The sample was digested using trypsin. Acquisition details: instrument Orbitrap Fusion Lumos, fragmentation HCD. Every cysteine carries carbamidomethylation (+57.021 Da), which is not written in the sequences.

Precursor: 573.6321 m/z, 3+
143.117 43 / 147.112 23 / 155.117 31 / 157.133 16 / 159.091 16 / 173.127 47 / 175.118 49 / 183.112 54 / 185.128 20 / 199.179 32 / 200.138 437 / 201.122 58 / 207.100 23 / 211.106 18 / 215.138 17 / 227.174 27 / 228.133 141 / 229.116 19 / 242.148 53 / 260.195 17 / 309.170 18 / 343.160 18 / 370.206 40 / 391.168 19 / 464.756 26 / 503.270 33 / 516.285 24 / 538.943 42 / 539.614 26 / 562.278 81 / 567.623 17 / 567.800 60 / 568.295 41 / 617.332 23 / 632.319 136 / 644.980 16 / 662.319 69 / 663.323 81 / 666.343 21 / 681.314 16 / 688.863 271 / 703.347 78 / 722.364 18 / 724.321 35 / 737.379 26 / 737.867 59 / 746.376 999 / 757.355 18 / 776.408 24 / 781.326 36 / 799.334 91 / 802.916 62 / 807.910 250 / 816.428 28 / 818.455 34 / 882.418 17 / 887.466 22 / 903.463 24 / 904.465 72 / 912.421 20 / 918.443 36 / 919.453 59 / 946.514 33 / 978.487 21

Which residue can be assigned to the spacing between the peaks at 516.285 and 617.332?
The step is 101.047; threonine (T) has residue mass 101.048 and matches it.

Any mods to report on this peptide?
No, none to report.

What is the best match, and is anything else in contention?
- NLDIERPTYTNLNR 0.99

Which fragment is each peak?
y1 (175.118), a2 (200.138), int. LD-CO (201.122), b2-NH3 (211.106), b2 (228.133), int. LD (229.116), y5++ (309.170), b3 (343.160), y4 (516.285), precursor-H2O+++ (567.623), y9++ (567.800), y5 (617.332), y10++ (632.319), y11++ (688.863), y12-NH3++ (737.867), y12++ (746.376), y13++ (802.916), y8 (978.487)